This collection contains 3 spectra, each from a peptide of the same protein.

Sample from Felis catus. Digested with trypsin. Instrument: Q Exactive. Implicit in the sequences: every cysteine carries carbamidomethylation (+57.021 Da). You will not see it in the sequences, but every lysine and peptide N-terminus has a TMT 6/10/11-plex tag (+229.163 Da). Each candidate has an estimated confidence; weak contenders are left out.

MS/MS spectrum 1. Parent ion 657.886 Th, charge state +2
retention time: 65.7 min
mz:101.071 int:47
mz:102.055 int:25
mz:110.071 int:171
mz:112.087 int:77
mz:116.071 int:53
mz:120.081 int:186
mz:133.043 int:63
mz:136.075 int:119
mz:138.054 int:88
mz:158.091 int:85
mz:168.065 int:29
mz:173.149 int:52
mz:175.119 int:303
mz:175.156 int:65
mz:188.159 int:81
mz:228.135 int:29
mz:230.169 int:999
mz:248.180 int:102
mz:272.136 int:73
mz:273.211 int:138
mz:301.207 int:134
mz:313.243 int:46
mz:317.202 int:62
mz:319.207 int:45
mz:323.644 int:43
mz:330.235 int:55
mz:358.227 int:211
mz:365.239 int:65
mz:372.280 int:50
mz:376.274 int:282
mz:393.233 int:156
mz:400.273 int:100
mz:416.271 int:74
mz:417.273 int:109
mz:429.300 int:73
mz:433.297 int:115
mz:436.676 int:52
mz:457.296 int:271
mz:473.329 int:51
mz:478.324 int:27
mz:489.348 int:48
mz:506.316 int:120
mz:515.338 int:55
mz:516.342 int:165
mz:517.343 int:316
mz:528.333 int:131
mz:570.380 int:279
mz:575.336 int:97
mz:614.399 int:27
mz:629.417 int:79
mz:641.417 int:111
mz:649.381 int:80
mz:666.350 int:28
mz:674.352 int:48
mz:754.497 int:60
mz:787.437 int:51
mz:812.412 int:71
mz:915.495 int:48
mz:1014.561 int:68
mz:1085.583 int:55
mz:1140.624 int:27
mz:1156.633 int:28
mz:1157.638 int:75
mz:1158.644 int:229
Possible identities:
  AVQLLSNANR | 99%
Identified fragments: 175.119 = y1; 674.352 = y6; 787.437 = y7; 915.495 = y8; 1014.561 = y9; 301.207 = b1; 400.273 = b2; 528.333 = b3; 641.417 = b4; 754.497 = b5; 158.091 = y1-NH3; 272.136 = y2-NH3; 273.211 = a1; 372.280 = a2; 101.071 = Q immonium; 112.087 = R-NH3 immonium; 230.169 = whole tag

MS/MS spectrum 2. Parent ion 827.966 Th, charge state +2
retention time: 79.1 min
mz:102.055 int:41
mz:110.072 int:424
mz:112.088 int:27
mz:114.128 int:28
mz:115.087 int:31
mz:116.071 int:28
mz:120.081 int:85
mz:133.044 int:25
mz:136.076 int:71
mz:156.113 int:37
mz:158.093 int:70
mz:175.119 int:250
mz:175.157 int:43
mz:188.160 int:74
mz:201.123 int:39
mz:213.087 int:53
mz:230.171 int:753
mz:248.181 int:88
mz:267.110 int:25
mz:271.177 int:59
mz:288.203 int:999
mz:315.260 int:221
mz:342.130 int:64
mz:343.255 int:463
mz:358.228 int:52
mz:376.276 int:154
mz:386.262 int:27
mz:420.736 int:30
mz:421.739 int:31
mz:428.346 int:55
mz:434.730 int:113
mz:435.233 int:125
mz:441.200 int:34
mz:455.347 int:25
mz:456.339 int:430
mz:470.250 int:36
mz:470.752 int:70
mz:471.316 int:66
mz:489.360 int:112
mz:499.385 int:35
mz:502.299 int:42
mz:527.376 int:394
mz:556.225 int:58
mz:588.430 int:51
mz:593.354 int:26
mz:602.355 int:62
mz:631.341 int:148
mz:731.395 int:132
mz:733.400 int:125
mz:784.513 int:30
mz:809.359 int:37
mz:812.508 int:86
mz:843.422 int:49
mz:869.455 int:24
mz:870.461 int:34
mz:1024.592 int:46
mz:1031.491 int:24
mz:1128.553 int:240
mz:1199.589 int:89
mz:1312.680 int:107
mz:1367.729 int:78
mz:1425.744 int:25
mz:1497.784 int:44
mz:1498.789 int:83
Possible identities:
  LLAPSTPDEVDLR | 99%
Identified fragments: 175.119 = y1; 288.203 = y2; 502.299 = y4; 631.341 = y5; 843.422 = y7; 1128.553 = y10; 1199.589 = y11; 1312.680 = y12; 343.255 = b1; 456.339 = b2; 527.376 = b3; 812.508 = b6; 1024.592 = b8; 1367.729 = b11; 158.093 = y1-NH3; 271.177 = y2-NH3; 315.260 = a1; 428.346 = a2; 499.385 = a3; 784.513 = a6; 213.087 = internal PD; 342.130 = internal PDE; 441.200 = internal PDEV; 556.225 = internal PDEVD; 102.055 = E immonium; 112.088 = R-NH3 immonium; 230.171 = whole tag

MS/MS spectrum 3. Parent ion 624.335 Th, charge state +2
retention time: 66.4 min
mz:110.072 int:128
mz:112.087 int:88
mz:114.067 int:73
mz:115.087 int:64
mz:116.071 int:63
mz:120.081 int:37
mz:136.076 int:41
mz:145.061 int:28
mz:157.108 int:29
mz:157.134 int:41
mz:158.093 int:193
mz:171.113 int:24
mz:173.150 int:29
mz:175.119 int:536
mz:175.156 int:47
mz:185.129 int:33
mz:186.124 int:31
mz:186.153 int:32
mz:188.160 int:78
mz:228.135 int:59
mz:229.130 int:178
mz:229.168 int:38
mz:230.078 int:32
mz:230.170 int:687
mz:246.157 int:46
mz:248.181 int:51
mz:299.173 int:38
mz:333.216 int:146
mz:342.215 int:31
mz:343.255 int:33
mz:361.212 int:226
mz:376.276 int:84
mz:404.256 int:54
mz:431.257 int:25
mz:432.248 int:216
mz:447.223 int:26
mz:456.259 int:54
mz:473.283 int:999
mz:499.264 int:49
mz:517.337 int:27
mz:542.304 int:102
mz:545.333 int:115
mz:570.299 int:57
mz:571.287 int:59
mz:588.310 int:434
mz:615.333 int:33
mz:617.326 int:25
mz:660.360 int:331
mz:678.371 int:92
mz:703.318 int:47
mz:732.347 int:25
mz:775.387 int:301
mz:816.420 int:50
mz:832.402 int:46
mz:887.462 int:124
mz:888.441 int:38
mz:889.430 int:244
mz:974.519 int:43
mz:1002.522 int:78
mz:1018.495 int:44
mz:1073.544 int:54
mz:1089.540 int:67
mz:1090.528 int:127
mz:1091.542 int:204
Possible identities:
  MALDN(deam)GGLAR | 99%
Identified fragments: 175.119 = y1; 246.157 = y2; 473.283 = y5; 588.310 = y6; 816.420 = y8; 887.462 = y9; 361.212 = b1; 432.248 = b2; 545.333 = b3; 660.360 = b4; 775.387 = b5; 832.402 = b6; 889.430 = b7; 1002.522 = b8; 1073.544 = b9; 157.108 = y1-H2O; 158.093 = y1-NH3; 229.130 = y2-NH3; 342.215 = y3-NH3; 456.259 = y5-NH3; 571.287 = y6-NH3; 333.216 = a1; 404.256 = a2; 517.337 = a3; 974.519 = a8; 615.333 = p-H2O++; 157.134 = internal AL-CO; 171.113 = internal GL; 185.129 = internal AL; 228.135 = internal GGL; 230.078 = internal N(deam)GG; 299.173 = internal GGLA; 112.087 = R-NH3 immonium; 230.170 = whole tag

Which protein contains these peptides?
Inter-alpha-trypsin inhibitor heavy chain 4 (ITIH4, A0ABI7XZM6).

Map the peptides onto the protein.
AVQLLSNANR (413-422), MALDNGGLAR (483-492), LLAPSTPDEVDLR (733-745).

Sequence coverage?
The coverage comes to 33 of 988 residues, or 3%.